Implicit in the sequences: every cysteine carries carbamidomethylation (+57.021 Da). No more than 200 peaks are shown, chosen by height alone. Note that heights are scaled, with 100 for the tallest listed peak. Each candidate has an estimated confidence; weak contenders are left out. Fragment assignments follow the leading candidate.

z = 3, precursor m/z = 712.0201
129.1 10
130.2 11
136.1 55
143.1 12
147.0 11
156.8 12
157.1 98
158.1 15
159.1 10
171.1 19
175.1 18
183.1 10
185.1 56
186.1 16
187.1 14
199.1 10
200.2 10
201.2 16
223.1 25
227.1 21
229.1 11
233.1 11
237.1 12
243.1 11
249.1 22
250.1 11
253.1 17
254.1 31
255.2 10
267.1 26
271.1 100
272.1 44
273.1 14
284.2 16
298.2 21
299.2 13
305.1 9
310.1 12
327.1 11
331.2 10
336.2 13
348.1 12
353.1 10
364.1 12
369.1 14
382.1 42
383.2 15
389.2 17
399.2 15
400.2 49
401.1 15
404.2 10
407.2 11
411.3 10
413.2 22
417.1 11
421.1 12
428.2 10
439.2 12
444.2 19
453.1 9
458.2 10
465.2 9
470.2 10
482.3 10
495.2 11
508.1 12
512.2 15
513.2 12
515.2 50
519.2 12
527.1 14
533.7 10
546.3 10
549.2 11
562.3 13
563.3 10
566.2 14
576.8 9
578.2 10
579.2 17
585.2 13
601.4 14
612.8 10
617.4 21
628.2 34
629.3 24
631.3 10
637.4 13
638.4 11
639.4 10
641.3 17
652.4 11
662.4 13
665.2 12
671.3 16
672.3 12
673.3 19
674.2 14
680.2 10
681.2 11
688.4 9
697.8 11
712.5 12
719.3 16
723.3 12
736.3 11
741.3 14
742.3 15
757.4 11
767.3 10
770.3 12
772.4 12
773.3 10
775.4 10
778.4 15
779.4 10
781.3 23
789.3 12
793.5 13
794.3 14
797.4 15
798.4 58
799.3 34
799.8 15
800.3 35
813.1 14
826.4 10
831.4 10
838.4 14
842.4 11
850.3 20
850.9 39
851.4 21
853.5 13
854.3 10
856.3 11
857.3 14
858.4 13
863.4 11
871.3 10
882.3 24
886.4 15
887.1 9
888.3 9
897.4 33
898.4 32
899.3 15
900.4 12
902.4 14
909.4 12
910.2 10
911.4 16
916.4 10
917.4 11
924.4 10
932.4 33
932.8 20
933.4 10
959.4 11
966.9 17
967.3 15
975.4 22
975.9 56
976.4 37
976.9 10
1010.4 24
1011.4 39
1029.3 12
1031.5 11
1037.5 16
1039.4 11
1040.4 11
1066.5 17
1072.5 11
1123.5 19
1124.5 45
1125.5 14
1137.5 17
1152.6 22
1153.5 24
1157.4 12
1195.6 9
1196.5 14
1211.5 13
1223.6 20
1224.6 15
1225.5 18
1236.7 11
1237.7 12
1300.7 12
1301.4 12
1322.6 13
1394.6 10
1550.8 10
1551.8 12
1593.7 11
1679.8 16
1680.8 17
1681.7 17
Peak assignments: y2 +HD = 271.1, y3 +E = 400.2, y4 +D = 515.2, y5 +I = 628.2, y6 +L = 741.3, y7 +G = 798.4, y8 +I = 911.4, y14 2+ = 800.3, y15 2+ +T = 850.9, y17 2+ +SY = 975.9, b2 +SP = 185.1, b10 = 1152.6, b10 2+ = 576.8, b11 +A = 1223.6, y2-H2O = 253.1, y3-H2O = 382.1, y6-H2O = 723.3, b6-H2O = 681.2, b7-NH3 = 838.4, a2 = 157.1, b3-H2O or y2-NH3 = 254.1, b17 2+ or y16 2+ = 932.4, immonium Y = 136.1, y3-H2O isotope = 383.2, y3 isotope = 401.1, y7 isotope = 799.3, b11 isotope = 1224.6
Candidate sequences:
1. SPSYTYRPLSAIGLIDEHD - firm, 99%
PTMs: none
Mass error: +0.3 ppm
Intensity explained: 28%
Backbone bonds with an ion: 11 of 18
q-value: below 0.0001

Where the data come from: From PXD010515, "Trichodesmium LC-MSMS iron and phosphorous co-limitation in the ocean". Organism: Trichodesmium erythraeum IMS101. Recorded for this sample: strain: IMS101. The proteins had been digested by trypsin. Note that the instrument was Orbitrap Fusion. Low-resolution MS/MS; allow 0.5 m/z on fragment masses.